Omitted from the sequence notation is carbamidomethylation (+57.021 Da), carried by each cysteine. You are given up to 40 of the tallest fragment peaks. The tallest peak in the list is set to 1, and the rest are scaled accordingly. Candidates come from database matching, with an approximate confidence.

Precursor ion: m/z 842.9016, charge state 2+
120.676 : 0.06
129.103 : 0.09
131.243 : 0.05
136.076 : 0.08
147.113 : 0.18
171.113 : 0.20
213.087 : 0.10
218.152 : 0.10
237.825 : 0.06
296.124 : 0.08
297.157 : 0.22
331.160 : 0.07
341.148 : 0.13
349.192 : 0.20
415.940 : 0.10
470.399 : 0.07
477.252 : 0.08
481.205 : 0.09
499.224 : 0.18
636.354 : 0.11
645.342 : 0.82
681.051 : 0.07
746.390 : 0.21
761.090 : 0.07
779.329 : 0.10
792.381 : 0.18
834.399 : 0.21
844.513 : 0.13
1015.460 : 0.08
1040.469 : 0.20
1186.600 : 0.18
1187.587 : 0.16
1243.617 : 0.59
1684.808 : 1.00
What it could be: {"TPDQGPNTQTPAQMAK": "99%"}
Mods: none
Elemental formula: C69H113N21O26S
Calculated mass: 1683.7886 Da
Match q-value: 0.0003
Order not fixed by the main ion series: P2-Q4, P6-Q9, P11-A12
Annotated peaks:
y1-H2O 129.103
y1 147.113
a2 171.113
internal PD 213.087
y2 218.152
b3-H2O 296.124
internal PAQ 297.157
internal TQT 331.160
internal PDQ 341.148
y3 349.192
y4 477.252
b5-H2O 481.205
y6 645.342
y7 746.390
y15++ 792.381
precursor-NH3++ 834.399
b10 1040.469
y11 1186.600
y12 1243.617
precursor 1684.808

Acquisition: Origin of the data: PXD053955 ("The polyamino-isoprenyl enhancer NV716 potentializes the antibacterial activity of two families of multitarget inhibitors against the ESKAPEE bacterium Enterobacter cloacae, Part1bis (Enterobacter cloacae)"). organism=Enterobacter cloacae. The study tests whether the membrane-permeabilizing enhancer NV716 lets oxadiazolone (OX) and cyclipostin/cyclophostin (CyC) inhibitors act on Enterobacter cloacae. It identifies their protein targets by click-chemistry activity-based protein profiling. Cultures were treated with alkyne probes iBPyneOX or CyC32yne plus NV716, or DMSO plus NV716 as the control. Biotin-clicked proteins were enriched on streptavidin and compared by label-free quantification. Sample conditions: strain: ATCC 23355; material: cell lysate; extract: streptavidin enrichment of click-labelled proteins. Digested with trypsin. Tandem mass spectra were obtained on Q Exactive Plus. The peak lists were processed by MaxQuant, which moves fragments of known charge to their 1+ m/z.